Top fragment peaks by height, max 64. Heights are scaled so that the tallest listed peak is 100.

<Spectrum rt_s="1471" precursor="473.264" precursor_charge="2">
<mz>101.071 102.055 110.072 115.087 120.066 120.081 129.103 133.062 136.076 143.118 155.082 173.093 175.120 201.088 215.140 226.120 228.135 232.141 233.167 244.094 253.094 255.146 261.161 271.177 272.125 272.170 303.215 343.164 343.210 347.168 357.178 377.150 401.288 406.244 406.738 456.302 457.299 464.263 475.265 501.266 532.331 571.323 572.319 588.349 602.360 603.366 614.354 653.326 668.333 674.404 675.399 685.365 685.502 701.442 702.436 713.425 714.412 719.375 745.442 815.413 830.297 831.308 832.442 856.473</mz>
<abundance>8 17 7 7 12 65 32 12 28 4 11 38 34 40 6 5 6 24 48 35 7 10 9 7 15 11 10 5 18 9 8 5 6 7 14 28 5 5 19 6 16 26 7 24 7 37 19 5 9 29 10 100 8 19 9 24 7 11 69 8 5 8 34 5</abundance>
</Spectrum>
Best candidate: AEAAAMLLR, 0.98
PTMs: none | Molecular formula: C40H72N12O12S | Calculated mass: 944.5113 Da | Bond coverage: 6 of 8 | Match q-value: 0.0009 | Neutral mass: 944.513 Da | Residues the ladder does not order: A1-E2
Fragment ions: 102.055 -> Imm-E, 173.093 -> a_2, 175.120 -> y_1, 201.088 -> b_2, 271.177 -> y_2-NH3, 272.125 -> b_3, 343.164 -> b_4, 401.288 -> y_3, 464.263 -> prec-H2O^2+, 532.331 -> y_4, 603.366 -> y_5, 674.404 -> y_6, 745.442 -> y_7, 856.473 -> y_8-H2O

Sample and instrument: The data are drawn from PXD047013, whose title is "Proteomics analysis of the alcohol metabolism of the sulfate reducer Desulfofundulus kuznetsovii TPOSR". The sample was obtained from Desulfofundulus sp. TPOSR. Sample conditions: strain: TPOSR (DSM 110707); genome: GCF_011393055.1; material: cells; treatment: lactate (20 mM) as electron donor; time: mid-exponential phase. Proteolysis was carried out with trypsin. Fragmentation was carried out by HCD, with Orbitrap Exploris 480 as the instrument.